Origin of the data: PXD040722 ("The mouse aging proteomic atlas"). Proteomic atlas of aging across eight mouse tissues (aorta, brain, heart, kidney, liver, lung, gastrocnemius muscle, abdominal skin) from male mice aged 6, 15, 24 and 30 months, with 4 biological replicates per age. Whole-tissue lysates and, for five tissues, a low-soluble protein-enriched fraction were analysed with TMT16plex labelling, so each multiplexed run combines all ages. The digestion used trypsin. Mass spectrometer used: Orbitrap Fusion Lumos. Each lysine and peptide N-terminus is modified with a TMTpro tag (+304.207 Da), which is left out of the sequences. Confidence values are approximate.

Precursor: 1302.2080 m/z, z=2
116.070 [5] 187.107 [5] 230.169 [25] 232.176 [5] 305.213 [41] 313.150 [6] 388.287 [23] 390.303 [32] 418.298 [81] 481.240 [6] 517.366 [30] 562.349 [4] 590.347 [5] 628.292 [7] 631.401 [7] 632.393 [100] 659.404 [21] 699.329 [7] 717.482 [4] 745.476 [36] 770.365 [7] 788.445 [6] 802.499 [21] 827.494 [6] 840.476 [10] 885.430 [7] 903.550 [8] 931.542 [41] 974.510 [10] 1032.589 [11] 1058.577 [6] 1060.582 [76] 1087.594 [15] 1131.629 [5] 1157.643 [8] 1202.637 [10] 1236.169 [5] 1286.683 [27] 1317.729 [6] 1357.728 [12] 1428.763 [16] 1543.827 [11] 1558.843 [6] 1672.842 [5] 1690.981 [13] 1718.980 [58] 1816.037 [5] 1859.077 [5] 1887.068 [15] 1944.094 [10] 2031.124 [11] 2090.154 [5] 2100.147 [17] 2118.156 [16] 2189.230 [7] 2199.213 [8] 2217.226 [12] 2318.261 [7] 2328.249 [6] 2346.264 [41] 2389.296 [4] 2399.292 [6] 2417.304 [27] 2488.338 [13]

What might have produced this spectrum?
IVDLGEEPEKPAGSSVEAAP
How sure: firm, 99%

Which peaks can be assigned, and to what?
{"116.07": "y1", "187.11": "y2", "885.43": "y10", "1317.73": "y11", "1543.83": "y13", "418.30": "b1", "517.37": "b2", "632.39": "b3", "745.48": "b4", "802.50": "b5", "931.54": "b6", "1060.58": "b7", "1157.64": "b8", "1286.68": "b9", "1718.98": "b10", "1816.04": "b11", "1887.07": "b12", "1944.09": "b13", "2031.12": "b14", "2118.16": "b15", "2217.23": "b16", "2346.26": "b17", "2417.30": "b18", "2488.34": "b19", "699.33": "y8-18", "770.37": "y9-18", "1428.76": "y12-18", "2100.15": "b15-18", "2199.21": "b16-18", "2328.25": "b17-18", "2399.29": "b18-18", "1236.17": "b19-17^2", "390.30": "a1", "717.48": "a4", "903.55": "a6", "1032.59": "a7", "1690.98": "a10", "1859.08": "a12", "2090.15": "a15", "2189.23": "a16", "2318.26": "a17", "2389.30": "a18", "313.15": "internal PAGS", "562.35": "internal EK", "659.40": "internal PEK", "788.45": "internal EPEK", "827.49": "internal PEKPA", "305.21": "intact tag"}

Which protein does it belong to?
Tripartite motif-containing protein 16 (Trim16, Q99PP9), residues 537 to 556.

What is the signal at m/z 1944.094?
Identity of m/z 1944.094: b13 - the first 13 residues (IVDLGEEPEKPAG), charge 1+.

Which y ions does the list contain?
y1, y2, y10, y11 and y13.

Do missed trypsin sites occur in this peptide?
No missed cleavages.